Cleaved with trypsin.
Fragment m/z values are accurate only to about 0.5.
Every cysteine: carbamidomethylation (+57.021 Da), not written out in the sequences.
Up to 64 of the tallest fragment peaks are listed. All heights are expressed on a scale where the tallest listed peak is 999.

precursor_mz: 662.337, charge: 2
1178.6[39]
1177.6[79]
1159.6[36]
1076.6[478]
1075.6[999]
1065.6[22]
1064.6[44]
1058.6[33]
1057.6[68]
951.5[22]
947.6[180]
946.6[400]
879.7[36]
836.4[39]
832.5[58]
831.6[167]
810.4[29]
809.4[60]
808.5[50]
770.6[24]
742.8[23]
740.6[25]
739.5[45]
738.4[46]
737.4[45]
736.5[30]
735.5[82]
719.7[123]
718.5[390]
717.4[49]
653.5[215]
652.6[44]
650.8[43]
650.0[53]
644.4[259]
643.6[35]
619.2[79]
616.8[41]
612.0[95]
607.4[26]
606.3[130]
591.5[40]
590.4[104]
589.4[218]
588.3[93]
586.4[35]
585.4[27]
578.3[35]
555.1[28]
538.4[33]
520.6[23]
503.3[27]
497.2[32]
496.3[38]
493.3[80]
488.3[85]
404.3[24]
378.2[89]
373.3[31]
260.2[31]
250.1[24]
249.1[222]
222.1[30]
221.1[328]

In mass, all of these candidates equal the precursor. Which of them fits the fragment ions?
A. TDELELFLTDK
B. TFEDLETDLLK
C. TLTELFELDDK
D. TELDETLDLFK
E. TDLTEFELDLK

The answer is B, TFEDLETDLLK.

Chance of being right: 99%
Matched peaks: 260.2 is y2 +LK, 373.3 is y3 +L, 488.3 is y4 +D, 589.4 is y5 +T, 718.5 is y6 +E, 831.6 is y7 +L, 946.6 is y8 +D, 1075.6 is y9 +E, 538.4 is y9(2+), 612.0 is y10(2+) +F, 249.1 is b2 +TF, 378.2 is b3 +E, 493.3 is b4 +D, 606.3 is b5 +L, 735.5 is b6 +E, 836.4 is b7 +T, 951.5 is b8 +D, 1064.6 is b9 +L, 1177.6 is b10 +L, 1057.6 is y9-H2O, 588.3 is b5-H2O, 717.4 is b6-H2O, 1159.6 is b10-H2O, 221.1 is a2, 578.3 is a5, 653.5 is p-H2O(2+), 590.4 is y5+i, 607.4 is b5+i, 719.7 is y6+i, 736.5 is b6+i, 832.5 is y7+i, 947.6 is y8+i, 1065.6 is b9+i, 1076.6 is y9+i, 1178.6 is b10+i